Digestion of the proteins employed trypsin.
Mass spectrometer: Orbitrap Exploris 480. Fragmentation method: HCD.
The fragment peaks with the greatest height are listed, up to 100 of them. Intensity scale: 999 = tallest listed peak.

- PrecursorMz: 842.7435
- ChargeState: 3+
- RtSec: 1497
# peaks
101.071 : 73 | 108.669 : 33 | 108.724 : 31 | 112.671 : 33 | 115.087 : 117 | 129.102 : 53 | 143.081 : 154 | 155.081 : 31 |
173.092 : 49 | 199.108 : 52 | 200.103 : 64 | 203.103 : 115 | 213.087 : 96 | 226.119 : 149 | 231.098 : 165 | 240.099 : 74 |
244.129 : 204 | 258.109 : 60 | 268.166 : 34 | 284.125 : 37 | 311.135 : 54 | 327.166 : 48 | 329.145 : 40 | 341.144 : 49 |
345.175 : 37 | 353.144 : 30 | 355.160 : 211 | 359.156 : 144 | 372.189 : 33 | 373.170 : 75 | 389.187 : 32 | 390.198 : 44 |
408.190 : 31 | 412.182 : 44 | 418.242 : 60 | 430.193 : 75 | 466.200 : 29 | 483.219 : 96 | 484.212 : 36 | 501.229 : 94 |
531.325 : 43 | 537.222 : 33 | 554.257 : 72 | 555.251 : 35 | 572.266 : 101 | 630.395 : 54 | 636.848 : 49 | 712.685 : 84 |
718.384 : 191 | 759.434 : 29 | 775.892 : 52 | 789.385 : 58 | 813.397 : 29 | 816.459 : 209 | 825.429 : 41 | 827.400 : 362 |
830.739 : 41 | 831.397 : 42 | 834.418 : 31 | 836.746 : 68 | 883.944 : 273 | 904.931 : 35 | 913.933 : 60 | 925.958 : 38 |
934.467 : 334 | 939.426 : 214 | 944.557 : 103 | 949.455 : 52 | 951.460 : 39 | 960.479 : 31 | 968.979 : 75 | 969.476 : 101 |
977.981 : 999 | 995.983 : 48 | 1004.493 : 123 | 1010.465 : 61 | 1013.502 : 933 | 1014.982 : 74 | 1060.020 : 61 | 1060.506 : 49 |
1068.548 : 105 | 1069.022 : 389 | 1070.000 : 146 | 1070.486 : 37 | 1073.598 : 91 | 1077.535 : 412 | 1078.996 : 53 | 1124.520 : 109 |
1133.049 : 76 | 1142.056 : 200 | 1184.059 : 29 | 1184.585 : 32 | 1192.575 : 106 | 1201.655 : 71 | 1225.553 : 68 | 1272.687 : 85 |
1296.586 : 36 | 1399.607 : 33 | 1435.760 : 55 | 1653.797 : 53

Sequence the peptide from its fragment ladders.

The precursor sits at m/z 842.7435 with charge 3+, so the neutral mass is 2525.209 Da.

y ions, from the C-terminus, starting at water plus a proton (19.018):
y? 418.242: +399.224 = residues not identified by this step
y? 531.325: +113.083 = L/I
y? 630.395: +99.070 = V
y? 759.434: +129.039 = E
y? 816.459: +57.025 = G
y? 944.557: +128.098 = K
y? 1073.598: +129.041 = E
y? 1201.655: +128.057 = Q
y? 1272.687: +71.032 = A
y? 1435.760: +163.073 = Y
y? 1653.797: +218.037 = a mass that would fit C + D
From the last y ion up to MH+: 872.42 = residues not identified by this step

b ladder (N-terminus first), start = proton (1.007):
b2 143.081: +142.074 = a mass that would fit A + A
b3 244.129: +101.048 = T
b4 373.170: +129.041 = E
b5 501.229: +128.059 = Q
b6 572.266: +71.037 = A

Joining the ladders at b 572.266 and y 1653.797: 301.16 = residues not identified by this step

The steps fix [142.074]TEQA[301.16][218.037]YAQEKGEVL[399.224], where a mass stands for residues that they leave open. Read L as L or I.

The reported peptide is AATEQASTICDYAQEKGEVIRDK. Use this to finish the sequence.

142.074 Da is AA, whose residues add up to 142.074.
301.16 Da is STI, whose residues add up to 301.164.
218.037 Da is CD, whose residues add up to 218.036.
399.224 Da is RDK, whose residues add up to 399.223.
Peptide mass: 2525.207 Da (calculated).

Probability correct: 99%
Fragment annotation:
y17(2+)	977.981
y18(2+)	1013.502
y19(2+)	1077.535
y19-NH3(2+)	1069.022
y14(2+)	827.400
y16(2+)	934.467
y15(2+)	883.944
b4-H2O	355.160
y7	816.459
b3	244.129
y20(2+)	1142.056
y12(2+)	718.384
int(TE)	231.098
b2	143.081
b3-H2O	226.119
int(TEQ)	359.156
y18-H2O(2+)	1004.493
a2	115.087
int(TE-CO)	203.103
b21-NH3(2+)	1124.520
y21(2+)	1192.575
y8	944.557
b6	572.266
y17-NH3(2+)	969.476
int(TE-H2O)	213.087
b5-H2O	483.219
b5	501.229
y9	1073.598
y11	1272.687
b21(2+)	1133.049
b4	373.170
int(ATEQ)	430.193
y17-H2O(2+)	968.979
int(EQ-H2O)	240.099
imm. Q	101.071
b6-H2O	554.257
y10	1201.655
p-H2O(3+)	836.746
int(QA)	200.103
int(EQ)	258.109
y3	418.242
y12	1435.760
y5	630.395
int(EQA-H2O)	311.135
y1-H2O	129.102
y14	1653.797
y13(2+)	775.892
int(AT)	173.092
int(TEQ-H2O)	341.144
y11(2+)	636.848
y4	531.325
int(EQA)	329.145
y16-NH3(2+)	925.958
a4	345.175
b5-NH3	484.212
b6-NH3	555.251
int(AT-H2O)	155.081
y6	759.434
y21-NH3(2+)	1184.059